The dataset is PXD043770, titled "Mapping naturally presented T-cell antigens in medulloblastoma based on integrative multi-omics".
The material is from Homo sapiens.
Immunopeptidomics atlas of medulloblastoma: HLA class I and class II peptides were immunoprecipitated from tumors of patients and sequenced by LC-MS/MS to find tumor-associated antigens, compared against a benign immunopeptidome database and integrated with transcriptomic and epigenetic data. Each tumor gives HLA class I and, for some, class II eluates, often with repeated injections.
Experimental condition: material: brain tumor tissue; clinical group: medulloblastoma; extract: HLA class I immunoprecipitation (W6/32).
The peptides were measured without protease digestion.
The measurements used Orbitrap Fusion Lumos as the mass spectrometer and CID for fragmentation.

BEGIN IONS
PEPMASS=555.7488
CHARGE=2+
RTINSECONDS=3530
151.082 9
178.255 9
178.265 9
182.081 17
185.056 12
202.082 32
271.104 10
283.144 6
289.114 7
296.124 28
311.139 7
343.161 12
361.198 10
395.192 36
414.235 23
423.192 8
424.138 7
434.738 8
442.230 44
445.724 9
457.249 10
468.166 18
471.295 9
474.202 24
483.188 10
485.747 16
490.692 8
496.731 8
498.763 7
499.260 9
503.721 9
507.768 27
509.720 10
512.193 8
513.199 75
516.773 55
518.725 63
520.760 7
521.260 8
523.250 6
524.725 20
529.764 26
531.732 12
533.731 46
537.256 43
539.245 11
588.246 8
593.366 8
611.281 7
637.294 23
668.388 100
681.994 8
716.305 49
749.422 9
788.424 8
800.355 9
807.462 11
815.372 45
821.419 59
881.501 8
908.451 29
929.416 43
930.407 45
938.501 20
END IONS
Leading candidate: FYYGGQVNY
Estimated probability: 99%
Backbone bonds with an ion: 6 of 8
Protein's organism: Homo sapiens
Neutral mass: 1109.483 Da
Annotated peaks: 716.305 -> b6 | 815.372 -> b7 | 929.416 -> b8 | 395.192 -> y3 | 296.124 -> y2 | 474.202 -> b3 | 637.294 -> y6 | 182.081 -> y1 | 800.355 -> y7 | 588.246 -> b5 | 311.139 -> b2 | 283.144 -> a2 | 523.250 -> y4